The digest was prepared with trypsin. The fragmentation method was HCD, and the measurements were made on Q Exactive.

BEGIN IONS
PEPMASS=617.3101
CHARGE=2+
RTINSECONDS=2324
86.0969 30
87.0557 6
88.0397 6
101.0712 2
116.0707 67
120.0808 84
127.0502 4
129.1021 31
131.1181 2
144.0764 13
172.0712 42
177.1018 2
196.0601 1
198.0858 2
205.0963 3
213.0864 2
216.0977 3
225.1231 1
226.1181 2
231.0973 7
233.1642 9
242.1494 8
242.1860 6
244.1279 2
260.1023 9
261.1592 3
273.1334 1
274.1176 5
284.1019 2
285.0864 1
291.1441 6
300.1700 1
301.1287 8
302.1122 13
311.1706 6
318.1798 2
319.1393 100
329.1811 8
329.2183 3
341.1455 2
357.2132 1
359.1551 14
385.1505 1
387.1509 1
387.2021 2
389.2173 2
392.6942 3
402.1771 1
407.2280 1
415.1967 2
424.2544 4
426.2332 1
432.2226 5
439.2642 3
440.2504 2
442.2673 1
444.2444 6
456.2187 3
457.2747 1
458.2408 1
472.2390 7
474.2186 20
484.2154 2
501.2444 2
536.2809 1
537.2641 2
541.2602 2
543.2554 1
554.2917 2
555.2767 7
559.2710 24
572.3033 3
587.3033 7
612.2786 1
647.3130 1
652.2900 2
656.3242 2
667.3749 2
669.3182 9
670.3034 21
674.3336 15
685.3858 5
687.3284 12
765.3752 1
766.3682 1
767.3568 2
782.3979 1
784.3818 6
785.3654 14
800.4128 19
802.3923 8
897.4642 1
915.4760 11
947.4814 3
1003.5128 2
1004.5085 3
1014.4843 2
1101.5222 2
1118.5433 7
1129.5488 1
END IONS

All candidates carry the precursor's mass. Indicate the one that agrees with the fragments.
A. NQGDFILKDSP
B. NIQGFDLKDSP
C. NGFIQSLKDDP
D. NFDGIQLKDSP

Option C, NGFIQSLKDDP. In terms of matched b and y ions, the counts are 2 for A, 3 for B, 14 for C and 2 for D.

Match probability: 99%
Marked peaks: 86.0969 (immonium L/I), 87.0557 (a1), 88.0397 (immonium D), 101.0712 (immonium Q), 116.0707 (y1), 120.0808 (immonium F), 144.0764 (a2), 172.0712 (b2), 177.1018 (internal-GF-CO), 198.0858 (internal-QS-H2O), 205.0963 (internal-GF), 213.0864 (y2-H2O), 216.0977 (internal-QS), 231.0973 (y2), 233.1642 (internal-FI-CO), 242.1494 (internal-IQ), 242.1860 (internal-LK), 244.1279 (internal-KD), 261.1592 (internal-FI), 291.1441 (a3), 301.1287 (b3-H2O), 302.1122 (b3-NH3), 311.1706 (internal-IQS-H2O), 318.1798 (internal-GFI), 319.1393 (b3), 329.1811 (internal-IQS), 329.2183 (internal-SLK), 357.2132 (internal-LKD), 359.1551 (internal-KDD), 389.2173 (internal-FIQ), 392.6942 (y7-H2O^2), 415.1967 (b4-NH3), 432.2226 (b4), 442.2673 (internal-IQSL), 444.2444 (internal-SLKD), 457.2747 (internal-QSLK), 458.2408 (y8^2), 472.2390 (internal-LKDD), 474.2186 (y4), 543.2554 (b5-NH3), 587.3033 (y5), 647.3130 (b6), 656.3242 (y6-H2O), 674.3336 (y6), 784.3818 (y7-H2O), 785.3654 (y7-NH3), 802.3923 (y7), 897.4642 (y8-H2O), 915.4760 (y8), 1003.5128 (b9), 1101.5222 (b10-NH3), 1118.5433 (b10)